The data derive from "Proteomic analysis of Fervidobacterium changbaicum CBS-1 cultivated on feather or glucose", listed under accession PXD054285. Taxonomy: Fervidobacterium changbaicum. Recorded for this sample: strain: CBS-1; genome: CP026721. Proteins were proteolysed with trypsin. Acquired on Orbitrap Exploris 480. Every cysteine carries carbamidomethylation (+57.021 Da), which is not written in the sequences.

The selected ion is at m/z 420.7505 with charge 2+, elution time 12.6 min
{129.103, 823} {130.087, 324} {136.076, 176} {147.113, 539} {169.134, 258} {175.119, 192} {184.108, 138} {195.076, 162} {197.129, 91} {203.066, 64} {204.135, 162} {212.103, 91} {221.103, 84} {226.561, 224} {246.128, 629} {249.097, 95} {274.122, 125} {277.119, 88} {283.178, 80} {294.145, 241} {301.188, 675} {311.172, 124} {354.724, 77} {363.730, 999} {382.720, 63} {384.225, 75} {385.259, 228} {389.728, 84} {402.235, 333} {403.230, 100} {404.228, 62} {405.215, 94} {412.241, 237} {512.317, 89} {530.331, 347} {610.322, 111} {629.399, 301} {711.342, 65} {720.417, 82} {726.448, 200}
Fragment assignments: y1 = 147.113 | y2 = 204.135 | y3 = 301.188 | y4 = 402.235 | y5 = 530.331 | y6 = 629.399 | y7 = 726.448 | y7++ = 363.730 | b2 = 212.103 | b3 = 311.172 | y1-H2O = 129.103 | y1-NH3 = 130.087 | y4-H2O = 384.225 | y5-H2O = 512.317 | y7-H2O++ = 354.724 | b2-NH3 = 195.076 | b3-NH3 = 294.145 | a2 = 184.108 | a3 = 283.178 | parent-NH3++ = 412.241 | internal PV-CO = 169.134 | internal PV = 197.129
Candidate: NPVKTPGK [99%]
Mods: none
Molecular formula: C37H65N11O11
Theoretical neutral mass: 839.4865 Da
Error: -0.1 ppm
Share of listed intensity explained: 71%
Bond coverage: 7 of 7
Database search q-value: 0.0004
From protein: ABC transporter substrate-binding protein (CBS1_04840, A0ABX5QRL8)
Location: 419-426
Species: Fervidobacterium changbaicum
Observed mass: 839.486 Da
Residues whose order the peaks leave open: none